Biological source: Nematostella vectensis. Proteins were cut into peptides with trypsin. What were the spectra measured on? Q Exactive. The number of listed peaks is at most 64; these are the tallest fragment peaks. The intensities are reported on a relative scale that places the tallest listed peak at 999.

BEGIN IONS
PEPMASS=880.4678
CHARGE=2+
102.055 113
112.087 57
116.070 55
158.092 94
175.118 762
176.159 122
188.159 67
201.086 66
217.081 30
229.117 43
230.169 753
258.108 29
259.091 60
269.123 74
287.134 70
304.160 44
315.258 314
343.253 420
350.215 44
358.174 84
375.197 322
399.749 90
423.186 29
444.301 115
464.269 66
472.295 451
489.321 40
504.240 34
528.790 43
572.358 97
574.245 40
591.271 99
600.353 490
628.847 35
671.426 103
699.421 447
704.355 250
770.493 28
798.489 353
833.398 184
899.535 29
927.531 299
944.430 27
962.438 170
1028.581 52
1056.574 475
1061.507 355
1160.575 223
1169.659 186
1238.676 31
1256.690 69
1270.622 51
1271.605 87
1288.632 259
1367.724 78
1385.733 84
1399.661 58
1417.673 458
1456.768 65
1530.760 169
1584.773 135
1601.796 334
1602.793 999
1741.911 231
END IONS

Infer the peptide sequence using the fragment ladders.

Converting the precursor at m/z 880.4678 (2+) to neutral mass gives 1758.921 Da.

Here is the y series, read from the C-terminus and starting from water plus a proton (19.018):
y1 175.118: +156.100 = R
y2 304.160: +129.042 = E
y3 375.197: +71.037 = A
y4 504.240: +129.043 = E
y5 591.271: +87.031 = S
y6 704.355: +113.084 = L/I
y7 833.398: +129.043 = E
y8 962.438: +129.040 = E
y9 1061.507: +99.069 = V
y10 1160.575: +99.068 = V
y11 1288.632: +128.057 = Q
y12 1417.673: +129.041 = E
MH+ exceeds the last y ion by 342.26, corresponding to L/I with the terminal +229.16

b ladder, read from the N-terminal end, beginning with a proton (1.007):
b1 343.253: +342.246 = L/I with the terminal +229.16
b2 472.295: +129.042 = E
b3 600.353: +128.058 = Q
b4 699.421: +99.068 = V
b5 798.489: +99.068 = V
b6 927.531: +129.042 = E
b7 1056.574: +129.043 = E
b8 1169.659: +113.085 = L/I
b9 1256.690: +87.031 = S
b10 1385.733: +129.043 = E
b11 1456.768: +71.035 = A
Delta (MH+ - H2O - last b): 285.15 = a gap (could be E + R, or V + W, in either order)

It matches (tmt)-LEQVVEEISEAER, which is 1758.920 Da by calculation. Telling L from I takes more than these masses.

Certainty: high, 99%
Annotation: 102.055 = imm(E), 112.087 = imm(R-NH3), 158.092 = y1-NH3, 175.118 = y1, 201.086 = internal EA, 217.081 = internal SE, 229.117 = internal VE, 230.169 = cleaved tag, 258.108 = internal EQ, 259.091 = internal EE, 287.134 = y2-NH3, 304.160 = y2, 315.258 = a1, 343.253 = b1, 358.174 = y3-NH3, 375.197 = y3, 444.301 = a2, 472.295 = b2, 504.240 = y4, 572.358 = a3, 574.245 = y5-NH3, 591.271 = y5, 600.353 = b3, 671.426 = a4, 699.421 = b4, 704.355 = y6, 770.493 = a5, 798.489 = b5, 833.398 = y7, 899.535 = a6, 927.531 = b6, 944.430 = y8-H2O, 962.438 = y8, 1028.581 = a7, 1056.574 = b7, 1061.507 = y9, 1160.575 = y10, 1169.659 = b8, 1238.676 = b9-H2O, 1256.690 = b9, 1270.622 = y11-H2O, 1271.605 = y11-NH3, 1288.632 = y11, 1367.724 = b10-H2O, 1385.733 = b10, 1399.661 = y12-H2O, 1417.673 = y12, 1456.768 = b11